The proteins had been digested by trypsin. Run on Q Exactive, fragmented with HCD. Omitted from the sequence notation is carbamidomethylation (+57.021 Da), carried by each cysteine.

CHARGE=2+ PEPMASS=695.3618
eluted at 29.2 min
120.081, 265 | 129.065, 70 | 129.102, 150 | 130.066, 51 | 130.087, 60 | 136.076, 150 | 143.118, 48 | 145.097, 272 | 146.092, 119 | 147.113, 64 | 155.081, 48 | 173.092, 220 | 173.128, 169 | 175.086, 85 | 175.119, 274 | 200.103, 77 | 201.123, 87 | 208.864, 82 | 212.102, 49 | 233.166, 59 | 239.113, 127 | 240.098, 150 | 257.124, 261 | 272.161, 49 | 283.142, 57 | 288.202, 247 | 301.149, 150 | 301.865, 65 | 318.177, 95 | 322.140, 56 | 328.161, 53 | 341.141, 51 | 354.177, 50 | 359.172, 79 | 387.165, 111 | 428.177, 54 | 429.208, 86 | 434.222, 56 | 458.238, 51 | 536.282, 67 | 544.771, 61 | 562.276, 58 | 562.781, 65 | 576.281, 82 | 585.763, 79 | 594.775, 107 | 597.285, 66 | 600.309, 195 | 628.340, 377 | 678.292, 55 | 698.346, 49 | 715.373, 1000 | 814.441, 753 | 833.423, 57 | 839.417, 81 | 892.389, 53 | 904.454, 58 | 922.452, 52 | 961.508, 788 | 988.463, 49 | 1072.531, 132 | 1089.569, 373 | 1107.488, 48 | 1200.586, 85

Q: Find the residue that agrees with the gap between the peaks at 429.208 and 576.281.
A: Measured gap 147.073 versus residue mass 147.068: a match to phenylalanine (F).

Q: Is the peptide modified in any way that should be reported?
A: Nope.

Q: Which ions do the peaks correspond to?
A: 175.12 y1, 288.20 y2, 628.34 y5, 715.37 y6, 814.44 y7, 961.51 y8, 1089.57 y9, 173.09 b2, 301.15 b3, 429.21 b4, 576.28 b5, 698.35 y6-NH3, 1072.53 y9-NH3, 536.28 y9-H2O^2+, 600.31 y10-H2O^2+, 155.08 b2-H2O, 283.14 b3-H2O, 145.10 a2, 200.10 int AQ, 212.10 int PN, 257.12 int QQ, 328.16 int AQQ, 428.18 int SPNE, 120.08 F immonium

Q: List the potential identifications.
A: TAQQFVSPNEIR
Assignment confidence: firm

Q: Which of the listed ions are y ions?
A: y1, y2, y5, y6, y7, y8 and y9.

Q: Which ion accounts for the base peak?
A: It is y6 at m/z 715.373: the last 6 residues (SPNEIR), charge 1+.

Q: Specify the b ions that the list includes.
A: b2, b3, b4 and b5.

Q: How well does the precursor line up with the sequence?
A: Taking 695.3597 as the calculated m/z, the error equals +3.0 ppm.